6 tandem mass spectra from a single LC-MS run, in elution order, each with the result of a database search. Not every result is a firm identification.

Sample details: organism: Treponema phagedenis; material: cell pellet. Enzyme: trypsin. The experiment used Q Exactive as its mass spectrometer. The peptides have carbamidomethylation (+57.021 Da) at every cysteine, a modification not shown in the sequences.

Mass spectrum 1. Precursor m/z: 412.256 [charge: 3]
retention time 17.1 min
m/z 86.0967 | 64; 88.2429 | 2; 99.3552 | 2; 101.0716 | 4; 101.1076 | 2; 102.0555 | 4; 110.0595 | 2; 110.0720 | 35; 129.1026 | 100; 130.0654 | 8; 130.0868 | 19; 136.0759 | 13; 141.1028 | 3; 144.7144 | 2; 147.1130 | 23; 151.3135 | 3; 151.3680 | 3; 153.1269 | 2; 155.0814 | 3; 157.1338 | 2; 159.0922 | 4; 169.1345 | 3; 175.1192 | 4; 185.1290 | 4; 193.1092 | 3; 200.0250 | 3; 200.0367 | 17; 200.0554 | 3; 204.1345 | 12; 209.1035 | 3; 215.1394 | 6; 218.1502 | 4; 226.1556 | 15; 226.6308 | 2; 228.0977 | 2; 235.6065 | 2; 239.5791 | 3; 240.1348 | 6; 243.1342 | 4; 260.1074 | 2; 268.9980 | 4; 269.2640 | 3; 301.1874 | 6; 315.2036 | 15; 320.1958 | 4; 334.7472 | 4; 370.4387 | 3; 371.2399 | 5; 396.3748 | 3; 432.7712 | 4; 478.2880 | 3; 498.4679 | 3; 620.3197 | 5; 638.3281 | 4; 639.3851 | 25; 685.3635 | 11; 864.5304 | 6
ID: LEKPKPVQPAK
ID confidence: 0.90
PTMs: none
Neutral mass: 1233.746 Da
Peak assignments: 147.1130: y1, 218.1502: y2, 315.2036: y3, 639.3851: y6, 320.1958: y6^2+, 864.5304: y8, 432.7712: y8^2+, 243.1342: b2, 129.1026: y1-18, 130.0868: y1-17, 215.1394: a2, 86.0967: Imm-L/I, 101.0716: Imm-Q, 101.1076: Imm-K, 102.0555: Imm-E

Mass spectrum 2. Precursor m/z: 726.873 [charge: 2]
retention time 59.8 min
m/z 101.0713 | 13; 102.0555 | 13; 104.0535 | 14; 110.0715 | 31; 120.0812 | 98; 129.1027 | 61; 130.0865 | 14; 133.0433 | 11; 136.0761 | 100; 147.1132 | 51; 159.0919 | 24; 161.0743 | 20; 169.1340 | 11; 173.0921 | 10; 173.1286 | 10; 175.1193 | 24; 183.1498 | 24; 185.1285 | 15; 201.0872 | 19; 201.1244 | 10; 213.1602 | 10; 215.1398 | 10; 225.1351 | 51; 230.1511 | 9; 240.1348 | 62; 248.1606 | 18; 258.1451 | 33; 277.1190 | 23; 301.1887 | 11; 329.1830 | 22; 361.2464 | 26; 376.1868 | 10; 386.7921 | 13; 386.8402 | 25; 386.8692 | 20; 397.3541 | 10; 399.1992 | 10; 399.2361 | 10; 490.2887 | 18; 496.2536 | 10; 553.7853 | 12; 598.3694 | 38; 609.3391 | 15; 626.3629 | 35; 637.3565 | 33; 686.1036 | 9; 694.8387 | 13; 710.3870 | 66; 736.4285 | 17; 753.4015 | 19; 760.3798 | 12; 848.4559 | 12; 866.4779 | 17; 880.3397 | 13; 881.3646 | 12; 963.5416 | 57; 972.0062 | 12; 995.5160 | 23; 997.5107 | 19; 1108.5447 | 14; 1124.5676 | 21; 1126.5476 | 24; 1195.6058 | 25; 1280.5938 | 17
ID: unassigned
Neutral mass: 1451.731 Da

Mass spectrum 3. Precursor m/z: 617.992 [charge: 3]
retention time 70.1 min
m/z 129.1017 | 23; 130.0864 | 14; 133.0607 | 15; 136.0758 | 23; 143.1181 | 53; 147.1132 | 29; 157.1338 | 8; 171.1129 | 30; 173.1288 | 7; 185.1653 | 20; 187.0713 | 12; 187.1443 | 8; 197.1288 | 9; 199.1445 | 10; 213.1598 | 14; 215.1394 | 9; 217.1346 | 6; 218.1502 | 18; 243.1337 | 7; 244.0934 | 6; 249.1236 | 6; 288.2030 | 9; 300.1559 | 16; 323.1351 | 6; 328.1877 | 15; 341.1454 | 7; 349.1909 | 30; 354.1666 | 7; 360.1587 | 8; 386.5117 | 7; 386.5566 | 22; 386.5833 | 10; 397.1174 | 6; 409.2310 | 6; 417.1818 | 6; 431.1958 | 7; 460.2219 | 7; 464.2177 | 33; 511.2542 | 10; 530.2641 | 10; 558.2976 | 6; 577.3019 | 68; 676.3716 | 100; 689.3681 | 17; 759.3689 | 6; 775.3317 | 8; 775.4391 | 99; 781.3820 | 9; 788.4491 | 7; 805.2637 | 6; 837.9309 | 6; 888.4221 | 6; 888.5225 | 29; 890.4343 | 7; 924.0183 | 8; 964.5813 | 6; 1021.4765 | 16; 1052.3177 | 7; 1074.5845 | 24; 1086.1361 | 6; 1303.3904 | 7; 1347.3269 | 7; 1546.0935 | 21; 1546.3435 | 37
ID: not identified
Neutral mass: 1850.954 Da

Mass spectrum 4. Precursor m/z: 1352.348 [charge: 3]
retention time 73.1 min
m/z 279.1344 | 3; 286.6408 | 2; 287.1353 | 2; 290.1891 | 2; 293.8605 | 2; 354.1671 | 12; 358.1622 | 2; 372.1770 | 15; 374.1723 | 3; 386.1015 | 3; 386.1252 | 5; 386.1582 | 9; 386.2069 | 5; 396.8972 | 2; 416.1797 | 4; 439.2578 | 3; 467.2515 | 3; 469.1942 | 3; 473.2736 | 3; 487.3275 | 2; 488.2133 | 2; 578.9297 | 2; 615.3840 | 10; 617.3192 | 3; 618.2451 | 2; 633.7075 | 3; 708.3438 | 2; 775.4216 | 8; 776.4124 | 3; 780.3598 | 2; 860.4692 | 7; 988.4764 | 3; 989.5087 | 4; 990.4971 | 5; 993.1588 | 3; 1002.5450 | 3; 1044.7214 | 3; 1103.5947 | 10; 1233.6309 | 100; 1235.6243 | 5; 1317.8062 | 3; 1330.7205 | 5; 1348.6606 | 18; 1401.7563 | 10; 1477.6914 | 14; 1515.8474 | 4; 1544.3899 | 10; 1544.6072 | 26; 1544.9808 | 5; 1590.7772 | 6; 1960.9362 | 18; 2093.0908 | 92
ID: no reliable match
Neutral mass: 4054.022 Da

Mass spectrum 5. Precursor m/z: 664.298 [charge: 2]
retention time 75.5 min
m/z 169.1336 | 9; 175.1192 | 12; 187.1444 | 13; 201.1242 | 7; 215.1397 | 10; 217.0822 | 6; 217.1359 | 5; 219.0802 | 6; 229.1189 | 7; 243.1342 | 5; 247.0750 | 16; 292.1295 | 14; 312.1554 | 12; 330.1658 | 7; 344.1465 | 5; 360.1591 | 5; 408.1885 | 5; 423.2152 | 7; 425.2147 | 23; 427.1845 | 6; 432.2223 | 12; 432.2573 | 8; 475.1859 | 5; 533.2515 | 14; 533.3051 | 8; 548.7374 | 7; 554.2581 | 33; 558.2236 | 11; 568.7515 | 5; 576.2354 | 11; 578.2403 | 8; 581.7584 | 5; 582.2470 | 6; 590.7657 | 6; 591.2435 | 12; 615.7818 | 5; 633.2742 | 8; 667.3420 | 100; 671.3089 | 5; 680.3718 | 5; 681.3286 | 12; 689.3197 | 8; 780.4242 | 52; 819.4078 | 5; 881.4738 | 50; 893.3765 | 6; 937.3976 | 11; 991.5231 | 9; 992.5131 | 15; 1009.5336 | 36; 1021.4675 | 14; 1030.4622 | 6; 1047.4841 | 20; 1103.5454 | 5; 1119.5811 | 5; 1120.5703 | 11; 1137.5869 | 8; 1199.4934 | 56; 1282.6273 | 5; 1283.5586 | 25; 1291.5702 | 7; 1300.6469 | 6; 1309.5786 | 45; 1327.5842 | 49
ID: no peptide assigned
Neutral mass: 1326.581 Da
Seems to contain ions of: MDIDTIYQQTILEYSR [z=3] - 175.1192: y1, 247.0750: b2, 360.1591: b3, 425.2147: y3, 475.1859: b4, 554.2581: y4, 576.2354: b5, 667.3420: y5, 689.3197: b6, 780.4242: y6, 881.4738: y7, 1009.5336: y8, 1137.5869: y9, 1300.6469: y10

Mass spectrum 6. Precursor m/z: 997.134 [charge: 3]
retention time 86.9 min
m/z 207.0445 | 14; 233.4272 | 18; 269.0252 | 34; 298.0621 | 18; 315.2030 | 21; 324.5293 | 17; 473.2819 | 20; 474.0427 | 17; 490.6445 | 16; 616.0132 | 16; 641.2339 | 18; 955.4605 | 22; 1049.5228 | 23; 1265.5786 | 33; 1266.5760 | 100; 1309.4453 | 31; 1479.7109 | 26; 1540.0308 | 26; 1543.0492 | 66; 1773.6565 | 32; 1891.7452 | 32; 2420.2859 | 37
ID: unassigned
Neutral mass: 2988.380 Da